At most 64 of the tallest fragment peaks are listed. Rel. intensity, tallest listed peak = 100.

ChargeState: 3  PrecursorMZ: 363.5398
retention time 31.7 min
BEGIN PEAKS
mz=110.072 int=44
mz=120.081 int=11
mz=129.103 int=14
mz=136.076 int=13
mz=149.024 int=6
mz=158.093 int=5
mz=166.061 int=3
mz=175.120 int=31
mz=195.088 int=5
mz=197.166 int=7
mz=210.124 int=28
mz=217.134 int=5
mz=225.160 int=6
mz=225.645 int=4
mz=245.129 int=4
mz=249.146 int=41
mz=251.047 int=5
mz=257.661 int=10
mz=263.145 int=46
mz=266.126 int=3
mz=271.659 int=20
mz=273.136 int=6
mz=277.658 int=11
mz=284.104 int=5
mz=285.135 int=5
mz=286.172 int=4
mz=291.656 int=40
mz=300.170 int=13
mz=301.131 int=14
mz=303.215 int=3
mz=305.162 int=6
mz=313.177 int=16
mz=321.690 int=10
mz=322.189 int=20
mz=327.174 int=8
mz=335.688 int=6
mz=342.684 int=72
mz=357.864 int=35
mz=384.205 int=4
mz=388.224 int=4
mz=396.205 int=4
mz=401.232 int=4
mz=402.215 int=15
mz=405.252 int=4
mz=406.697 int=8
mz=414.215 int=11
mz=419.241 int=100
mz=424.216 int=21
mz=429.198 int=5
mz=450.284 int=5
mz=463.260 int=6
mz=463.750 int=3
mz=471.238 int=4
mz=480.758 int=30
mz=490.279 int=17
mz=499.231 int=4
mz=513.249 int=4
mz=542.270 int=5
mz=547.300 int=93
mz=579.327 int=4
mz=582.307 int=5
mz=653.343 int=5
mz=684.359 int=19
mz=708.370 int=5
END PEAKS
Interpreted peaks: y1 +R = 175.120; y2 +F = 322.189; y3 +P = 419.241; y3 2+ = 210.124; y4 +A = 490.279; y5 +G = 547.300; y6 +H = 684.359; y6 2+ = 342.684; y7 2+ +Y = 424.216; y8 2+ +L = 480.758; b3 +KLY = 405.252; b4 2+ +H = 271.659; b5 2+ +G = 300.170; b6 2+ +A = 335.688; y1-NH3 = 158.093; y2-NH3 = 305.162; y3-H2O = 401.232; y3-NH3 = 402.215; b2-NH3 = 225.160; b3-NH3 = 388.224; b4-NH3 2+ = 263.145; b5-NH3 = 582.307; b5-NH3 2+ = 291.656; b6-NH3 = 653.343; b6-NH3 2+ = 327.174; prec-NH3 3+ = 357.864; int. HG = 195.088; int. PF-CO = 217.134; int. PF = 245.129; int. HGA = 266.126; int. YH-CO = 273.136; int. YH = 301.131; int. LYH = 414.215; int. LYHG = 471.238; imm H = 110.072; imm F = 120.081; imm Y = 136.076
Call: KLYHGAPFR
Estimated confidence: 0.99
Mods: none
Calculated monoisotopic mass: 1087.5927 Da
Bond coverage: 8 of 8

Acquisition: Source species: Homo sapiens. Spectra were acquired by HCD fragmentation.